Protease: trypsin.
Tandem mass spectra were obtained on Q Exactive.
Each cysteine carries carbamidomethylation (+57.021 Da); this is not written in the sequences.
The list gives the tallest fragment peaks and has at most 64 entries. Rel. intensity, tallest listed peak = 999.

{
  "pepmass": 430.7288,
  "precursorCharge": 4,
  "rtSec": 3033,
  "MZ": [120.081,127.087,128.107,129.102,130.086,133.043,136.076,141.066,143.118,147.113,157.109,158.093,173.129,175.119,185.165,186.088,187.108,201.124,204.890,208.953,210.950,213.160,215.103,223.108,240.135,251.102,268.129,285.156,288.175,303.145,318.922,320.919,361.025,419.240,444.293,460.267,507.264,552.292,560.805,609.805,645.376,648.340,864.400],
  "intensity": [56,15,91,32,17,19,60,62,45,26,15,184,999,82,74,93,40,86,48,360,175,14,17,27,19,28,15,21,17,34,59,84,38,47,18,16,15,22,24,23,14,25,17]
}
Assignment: SINAVDYRPERPFR (90%)
Mods: none; Theoretical neutral mass: 1718.8853 Da; Mass error: +0.5 ppm; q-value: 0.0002
Fragment ions:
173.129  a2
158.093  y1-NH3
186.088  internal NA
201.124  b2
175.119  y1
136.076  imm. Y
120.081  imm. F
419.240  y3
187.108  internal VD-CO
560.805  y8^2+
609.805  y9-NH3^2+
552.292  y8-NH3^2+
285.156  internal NAV
288.175  y4^2+
215.103  internal VD
507.264  y12^3+
157.109  y1-H2O